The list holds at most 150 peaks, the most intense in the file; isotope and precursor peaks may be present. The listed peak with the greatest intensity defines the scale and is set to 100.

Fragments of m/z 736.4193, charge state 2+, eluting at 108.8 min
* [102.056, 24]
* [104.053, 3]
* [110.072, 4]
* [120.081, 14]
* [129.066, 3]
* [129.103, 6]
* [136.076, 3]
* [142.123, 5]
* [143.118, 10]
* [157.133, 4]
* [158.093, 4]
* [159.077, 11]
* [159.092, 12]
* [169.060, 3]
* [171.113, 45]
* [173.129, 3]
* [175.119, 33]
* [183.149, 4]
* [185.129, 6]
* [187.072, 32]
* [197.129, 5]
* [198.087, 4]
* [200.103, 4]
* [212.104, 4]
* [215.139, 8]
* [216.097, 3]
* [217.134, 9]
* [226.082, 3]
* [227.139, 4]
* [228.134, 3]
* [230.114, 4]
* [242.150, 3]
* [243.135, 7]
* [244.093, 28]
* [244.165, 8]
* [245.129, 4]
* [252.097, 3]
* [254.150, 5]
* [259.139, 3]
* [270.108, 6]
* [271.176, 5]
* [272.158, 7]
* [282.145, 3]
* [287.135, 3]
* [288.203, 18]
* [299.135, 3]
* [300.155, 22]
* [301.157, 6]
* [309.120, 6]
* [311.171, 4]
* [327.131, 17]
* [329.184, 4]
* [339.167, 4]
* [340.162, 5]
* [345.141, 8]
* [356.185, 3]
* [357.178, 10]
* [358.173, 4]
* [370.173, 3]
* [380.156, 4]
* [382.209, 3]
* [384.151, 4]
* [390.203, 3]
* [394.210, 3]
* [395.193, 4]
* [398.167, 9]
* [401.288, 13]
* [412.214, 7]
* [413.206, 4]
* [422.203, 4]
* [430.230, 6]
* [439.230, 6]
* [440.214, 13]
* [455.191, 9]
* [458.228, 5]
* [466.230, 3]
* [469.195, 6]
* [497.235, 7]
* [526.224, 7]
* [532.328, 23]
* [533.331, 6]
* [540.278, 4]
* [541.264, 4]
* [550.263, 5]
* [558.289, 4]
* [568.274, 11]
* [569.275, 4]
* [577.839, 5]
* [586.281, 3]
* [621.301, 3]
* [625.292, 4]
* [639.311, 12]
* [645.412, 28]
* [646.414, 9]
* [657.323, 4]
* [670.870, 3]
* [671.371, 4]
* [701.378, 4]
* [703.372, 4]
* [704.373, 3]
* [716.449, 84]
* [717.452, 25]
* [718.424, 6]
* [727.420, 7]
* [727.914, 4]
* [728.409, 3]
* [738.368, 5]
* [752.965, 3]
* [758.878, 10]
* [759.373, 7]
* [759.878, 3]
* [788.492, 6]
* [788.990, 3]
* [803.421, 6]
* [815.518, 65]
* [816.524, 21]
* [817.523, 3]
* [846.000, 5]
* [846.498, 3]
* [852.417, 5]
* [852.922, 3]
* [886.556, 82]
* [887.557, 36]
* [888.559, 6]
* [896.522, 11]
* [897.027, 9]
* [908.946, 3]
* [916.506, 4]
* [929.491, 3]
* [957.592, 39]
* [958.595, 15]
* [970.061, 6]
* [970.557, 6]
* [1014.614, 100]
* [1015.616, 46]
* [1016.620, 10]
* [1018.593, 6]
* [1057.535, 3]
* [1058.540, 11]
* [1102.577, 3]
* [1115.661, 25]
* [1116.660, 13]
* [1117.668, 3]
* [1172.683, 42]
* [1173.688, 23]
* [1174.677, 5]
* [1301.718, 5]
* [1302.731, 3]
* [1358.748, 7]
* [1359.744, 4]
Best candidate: LGEGTGAAVALMILR (prob. 99%)
Modified residues: none
Precursor error: +0.8 ppm
Bond coverage: 14 of 14
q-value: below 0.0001
Precursor neutral mass: 1470.824 Da
Residues whose order the peaks leave open: none
Explained peaks: immonium E at 102.056, immonium M at 104.053, internal GA at 129.066, a2+ at 143.118, internal AL-CO at 157.133, y1-NH3+ at 158.093, internal GT at 159.077, internal GE-H2O at 169.060, b2+ at 171.113, y1+ at 175.119, internal AL at 185.129, internal GE at 187.072, internal GTG-H2O at 198.087, internal GAA at 200.103, internal TGA-H2O at 212.104, internal GTG at 216.097, internal GEG-H2O at 226.082, internal TGA at 230.114, internal AAV at 242.150, internal GEG at 244.093, y2-NH3+ at 271.176, a3+ at 272.158, b3-H2O+ at 282.145, internal GTGA at 287.135, y2+ at 288.203, b3+ at 300.155, b3+ 13C at 301.157, a4+ at 329.184, b4-H2O+ at 339.167, internal GEGT at 345.141, b4+ at 357.178, y3+ at 401.288, a5+ at 430.230, b5-H2O+ at 440.214, b5+ at 458.228, b6-H2O+ at 497.235, y4+ at 532.328, y4+ 13C at 533.331, a7+ at 558.289, b7-H2O+ at 568.274, b7-H2O+ 13C at 569.275, y12-H2O++ at 577.839, b7+ at 586.281, b8-H2O+ at 639.311, y5+ at 645.412, y5+ 13C at 646.414, b8+ at 657.323, y14-H2O++ at 670.870, y14-H2O++ 13C at 671.371, y6+ at 716.449, y6+ 13C at 717.452, precursor-H2O++ at 727.420, y7+ at 815.518, y7+ 13C at 816.524, y7+ 13C2 at 817.523, y8+ at 886.556, y8+ 13C at 887.557, y8+ 13C2 at 888.559, y9+ at 957.592, y9+ 13C at 958.595, y10+ at 1014.614, y10+ 13C at 1015.616, y10+ 13C2 at 1016.620, y11+ at 1115.661, y11+ 13C at 1116.660, y11+ 13C2 at 1117.668, y12+ at 1172.683, y12+ 13C at 1173.688, y13+ at 1301.718, y13+ 13C at 1302.731, y14+ at 1358.748, y14+ 13C at 1359.744

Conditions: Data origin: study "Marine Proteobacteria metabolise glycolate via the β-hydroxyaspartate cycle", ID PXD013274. Origin (species): Paracoccus denitrificans PD1222. The sample: strain: PD1222; material: cells; time: mid-exponential phase; extract: SDS lysate, tryptic peptides (SP3). Proteolysis was carried out with trypsin. Source instrument: Q Exactive.